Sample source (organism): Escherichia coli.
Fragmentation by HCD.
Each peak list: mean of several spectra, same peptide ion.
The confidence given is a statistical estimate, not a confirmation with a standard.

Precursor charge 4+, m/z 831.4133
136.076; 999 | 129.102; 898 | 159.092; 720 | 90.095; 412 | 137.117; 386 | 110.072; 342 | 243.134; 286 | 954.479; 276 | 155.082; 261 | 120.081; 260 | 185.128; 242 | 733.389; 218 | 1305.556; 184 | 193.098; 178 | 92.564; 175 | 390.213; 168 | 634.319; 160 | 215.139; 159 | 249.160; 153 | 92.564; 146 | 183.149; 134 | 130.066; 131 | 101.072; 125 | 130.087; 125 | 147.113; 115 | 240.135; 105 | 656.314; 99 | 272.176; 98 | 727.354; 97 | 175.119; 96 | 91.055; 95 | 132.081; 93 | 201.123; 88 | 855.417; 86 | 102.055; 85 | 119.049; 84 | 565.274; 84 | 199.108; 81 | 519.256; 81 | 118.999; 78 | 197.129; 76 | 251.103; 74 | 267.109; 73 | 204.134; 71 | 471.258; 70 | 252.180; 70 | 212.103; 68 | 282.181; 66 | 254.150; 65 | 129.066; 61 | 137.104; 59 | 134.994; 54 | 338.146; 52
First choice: KQVDYVPGTPCKPDQQN[Deamidated]GIWIVQAHEWGK
Reliability: good, 90%
Mods: deamidation on N17
Elemental formula: C150H224N40O44S
Monoisotopic mass: 3321.6241 Da
Cleavages seen: 11 of 28
Organism: Escherichia coli
Identified fragments:
136.076; 999 [immonium Y] | 129.102; 898 [y1-H2O] | 159.092; 720 [immonium W] | 90.095; 412 [none] | 137.117; 386 [none] | 110.072; 342 [immonium H] | 243.134; 286 [none] | 954.479; 276 [y8] | 155.082; 261 [int. PG] | 120.081; 260 [b2-H2O++] | 185.128; 242 [none] | 733.389; 218 [b6] | 1305.556; 184 [none] | 193.098; 178 [none] | 92.564; 175 [none] | 390.213; 168 [y3] | 634.319; 160 [b5] | 215.139; 159 [none] | 249.160; 153 [none] | 92.564; 146 [none] | 183.149; 134 [none] | 130.066; 131 [none] | 101.072; 125 [immonium Q] | 130.087; 125 [y1-NH3] | 147.113; 115 [y1] | 240.135; 105 [b2-NH3] | 656.314; 99 [y5] | 272.176; 98 [none] | 727.354; 97 [y6] | 175.119; 96 [none] | 91.055; 95 [none] | 132.081; 93 [none] | 201.123; 88 [none] | 855.417; 86 [y7] | 102.055; 85 [immonium E] | 119.049; 84 [none] | 565.274; 84 [none] | 199.108; 81 [int. TP] | 519.256; 81 [y4] | 118.999; 78 [none] | 197.129; 76 [int. VP] | 251.103; 74 [none] | 267.109; 73 [int. HE] | 204.134; 71 [y2] | 471.258; 70 [b4] | 252.180; 70 [none] | 212.103; 68 [none] | 282.181; 66 [none] | 254.150; 65 [int. VPG] | 129.066; 61 [none] | 137.104; 59 [none] | 134.994; 54 [none] | 338.146; 52 [int. AHE]